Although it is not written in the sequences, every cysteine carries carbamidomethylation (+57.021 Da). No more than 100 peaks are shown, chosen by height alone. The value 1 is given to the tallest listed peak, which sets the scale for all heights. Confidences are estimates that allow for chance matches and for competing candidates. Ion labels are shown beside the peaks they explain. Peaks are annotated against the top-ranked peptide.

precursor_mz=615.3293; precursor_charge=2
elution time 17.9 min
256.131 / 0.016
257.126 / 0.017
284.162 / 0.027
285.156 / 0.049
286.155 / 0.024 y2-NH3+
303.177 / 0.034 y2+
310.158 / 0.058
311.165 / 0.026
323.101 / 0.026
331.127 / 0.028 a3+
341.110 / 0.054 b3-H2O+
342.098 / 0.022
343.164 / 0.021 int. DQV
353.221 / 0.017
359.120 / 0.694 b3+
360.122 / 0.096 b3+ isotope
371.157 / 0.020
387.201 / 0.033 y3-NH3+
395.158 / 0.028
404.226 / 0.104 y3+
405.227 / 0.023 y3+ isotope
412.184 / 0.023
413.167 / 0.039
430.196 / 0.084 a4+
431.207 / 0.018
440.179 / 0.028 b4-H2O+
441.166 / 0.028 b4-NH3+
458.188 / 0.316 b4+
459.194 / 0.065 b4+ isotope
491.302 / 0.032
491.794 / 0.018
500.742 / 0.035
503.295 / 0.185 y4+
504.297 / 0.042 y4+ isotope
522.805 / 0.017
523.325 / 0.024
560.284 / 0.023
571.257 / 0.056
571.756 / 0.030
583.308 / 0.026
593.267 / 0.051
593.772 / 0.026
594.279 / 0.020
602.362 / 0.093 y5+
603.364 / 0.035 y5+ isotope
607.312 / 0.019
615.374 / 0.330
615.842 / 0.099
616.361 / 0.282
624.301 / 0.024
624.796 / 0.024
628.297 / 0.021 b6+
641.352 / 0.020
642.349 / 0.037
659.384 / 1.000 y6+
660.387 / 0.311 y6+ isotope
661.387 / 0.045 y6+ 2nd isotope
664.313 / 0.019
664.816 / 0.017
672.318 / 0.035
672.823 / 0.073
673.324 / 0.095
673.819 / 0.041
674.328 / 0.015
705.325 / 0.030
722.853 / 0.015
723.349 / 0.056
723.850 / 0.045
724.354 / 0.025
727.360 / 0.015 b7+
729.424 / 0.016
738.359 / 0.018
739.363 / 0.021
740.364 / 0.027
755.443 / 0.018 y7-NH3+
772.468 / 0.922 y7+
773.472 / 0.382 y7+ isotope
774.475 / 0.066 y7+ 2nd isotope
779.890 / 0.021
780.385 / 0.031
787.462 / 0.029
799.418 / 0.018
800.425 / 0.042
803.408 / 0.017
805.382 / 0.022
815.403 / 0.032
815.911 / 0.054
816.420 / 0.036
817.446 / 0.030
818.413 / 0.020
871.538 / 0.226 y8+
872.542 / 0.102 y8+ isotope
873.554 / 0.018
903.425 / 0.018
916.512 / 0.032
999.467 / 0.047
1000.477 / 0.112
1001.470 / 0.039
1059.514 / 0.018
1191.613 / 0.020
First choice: DDQVIGVVTQR
Estimated confidence: 99%
Molecular formula: C51H88N16O19; Precursor error: +2.3 ppm; Share of listed intensity explained: 65%; Backbone bonds with an ion: 7 of 10; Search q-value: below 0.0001; Residues whose order the peaks leave open: D1-Q3, Q10-R11

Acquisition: The sample comes from Myxococcus xanthus. Experimental condition: material: cells; treatment: biotin 100 µM and cephalexin 35 µg/ml; time: 4 h; medium: 1% CTT liquid medium; extract: streptavidin enrichment of biotinylated proteins, on-bead tryptic digest. Protein digestion was performed with trypsin. For these measurements the instrument was Orbitrap Exploris 480 and fragmentation was done by HCD.